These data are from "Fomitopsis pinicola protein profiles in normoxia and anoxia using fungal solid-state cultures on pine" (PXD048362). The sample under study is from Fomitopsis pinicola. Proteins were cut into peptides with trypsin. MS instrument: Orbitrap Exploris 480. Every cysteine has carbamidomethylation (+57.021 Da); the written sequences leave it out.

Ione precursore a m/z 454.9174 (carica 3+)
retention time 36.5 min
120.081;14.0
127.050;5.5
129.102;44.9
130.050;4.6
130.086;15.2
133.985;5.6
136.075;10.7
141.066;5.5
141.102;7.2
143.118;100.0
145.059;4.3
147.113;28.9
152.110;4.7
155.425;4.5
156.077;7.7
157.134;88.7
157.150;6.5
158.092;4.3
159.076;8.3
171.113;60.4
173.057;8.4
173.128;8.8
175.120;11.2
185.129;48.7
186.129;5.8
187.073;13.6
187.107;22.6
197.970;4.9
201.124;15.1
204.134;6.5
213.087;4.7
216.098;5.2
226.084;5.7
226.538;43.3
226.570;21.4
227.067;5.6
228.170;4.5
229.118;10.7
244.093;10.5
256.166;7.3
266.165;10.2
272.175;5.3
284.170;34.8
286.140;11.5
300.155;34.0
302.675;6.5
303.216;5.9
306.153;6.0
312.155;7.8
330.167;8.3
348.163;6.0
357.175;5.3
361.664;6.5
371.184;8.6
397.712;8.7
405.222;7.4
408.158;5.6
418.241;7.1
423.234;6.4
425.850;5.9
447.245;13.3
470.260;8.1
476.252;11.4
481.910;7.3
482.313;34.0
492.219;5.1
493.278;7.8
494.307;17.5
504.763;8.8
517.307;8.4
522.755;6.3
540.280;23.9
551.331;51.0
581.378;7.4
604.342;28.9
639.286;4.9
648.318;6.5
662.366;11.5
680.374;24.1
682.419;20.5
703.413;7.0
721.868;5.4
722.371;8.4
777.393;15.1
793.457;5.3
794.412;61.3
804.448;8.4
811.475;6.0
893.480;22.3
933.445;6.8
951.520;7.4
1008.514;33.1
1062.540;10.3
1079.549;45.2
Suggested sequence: VAIADVNEGPLHK
Est. probability: 0.99
Molecular formula: C60H99N17O19; Calculated monoisotopic mass: 1361.7303 Da; Cleavages seen: 10 of 12; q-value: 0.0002
Matched peaks: y1 +K (147.113), y2 +H (284.170), y4 +PL (494.307), y5 +G (551.331), y6 +E (680.374), y7 +N (794.412), y7^2+ (397.712), y8 +V (893.480), y8^2+ (447.245), y9 +D (1008.514), y9^2+ (504.763), y10 +A (1079.549), y10^2+ (540.280), b2 +VA (171.113), b5 +IAD (470.260), y1-18 (129.102), y1-17 (130.086), y6-18 (662.366), y7-17 (777.393), b11-17 (1062.540), a2 (143.118), int AI-28 (157.134), int AD-28 (159.076), int AI (185.129), int AD (187.073), int NE-28 (216.098), int NE-18 (226.084), int NE (244.093), int AIA (256.166), int ADV (286.140), int IAD (300.155), int GPLH (405.222)